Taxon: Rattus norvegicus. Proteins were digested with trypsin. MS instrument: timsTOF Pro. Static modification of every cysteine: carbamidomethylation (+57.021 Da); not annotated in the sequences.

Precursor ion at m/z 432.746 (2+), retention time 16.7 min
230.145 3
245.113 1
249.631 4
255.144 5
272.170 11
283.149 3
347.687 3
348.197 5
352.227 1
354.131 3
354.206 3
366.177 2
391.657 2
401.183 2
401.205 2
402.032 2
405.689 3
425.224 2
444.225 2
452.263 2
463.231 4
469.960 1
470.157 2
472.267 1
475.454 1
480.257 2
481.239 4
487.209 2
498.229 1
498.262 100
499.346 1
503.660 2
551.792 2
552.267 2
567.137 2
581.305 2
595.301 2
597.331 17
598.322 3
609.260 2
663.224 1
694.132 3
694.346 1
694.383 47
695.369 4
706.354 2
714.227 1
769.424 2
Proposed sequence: AVPVPEPR [high, 99%]
PTMs: none; Molecular formula: C39H65N11O11; Matched intensity: 67%; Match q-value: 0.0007; Neutral mass: 863.477 Da; Order not fixed by the main ion series: A1-V2, P5-E6, P7-R8
Explained peaks: y(4) = 498.262, y(6) = 694.383, y(5) = 597.331, y(2) = 272.170, y(2)-NH3 = 255.144, y(4)-NH3 = 481.239, y(4)-H2O = 480.257